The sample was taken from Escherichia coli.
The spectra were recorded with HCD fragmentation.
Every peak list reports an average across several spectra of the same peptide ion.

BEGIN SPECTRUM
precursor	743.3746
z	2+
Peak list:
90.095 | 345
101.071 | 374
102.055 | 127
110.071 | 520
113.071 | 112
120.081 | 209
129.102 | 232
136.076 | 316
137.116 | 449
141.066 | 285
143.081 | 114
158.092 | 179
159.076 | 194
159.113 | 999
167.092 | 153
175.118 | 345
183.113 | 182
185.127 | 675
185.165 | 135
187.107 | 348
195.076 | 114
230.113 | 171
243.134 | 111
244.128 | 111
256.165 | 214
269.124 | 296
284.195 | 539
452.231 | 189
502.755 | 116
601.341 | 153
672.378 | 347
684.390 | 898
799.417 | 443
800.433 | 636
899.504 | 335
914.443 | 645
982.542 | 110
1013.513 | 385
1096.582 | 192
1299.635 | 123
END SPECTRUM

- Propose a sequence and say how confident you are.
  SVGTQVDDGTLEVR(+10.01) (confidence 0.99)

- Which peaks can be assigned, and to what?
  y1 185.127
y2 284.195
y6 684.390
y7 799.417
y8 914.443
y9 1013.513
y12 1299.635
b2 187.107
b3 244.128
a2 159.113
GT-H2O internal 141.066
GT internal 159.076
TQ internal 230.113
LE internal 243.134
Q immonium 101.071
E immonium 102.055

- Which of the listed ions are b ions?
  b2 and b3.

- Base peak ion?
  Ion: a2. m/z: 159.113. Corresponds to the first 2 residues (SV), charge 1+, minus CO.

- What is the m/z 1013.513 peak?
  The peak at m/z 1013.513 is y9: the last 9 residues (VDDGTLEVR), charge 1+.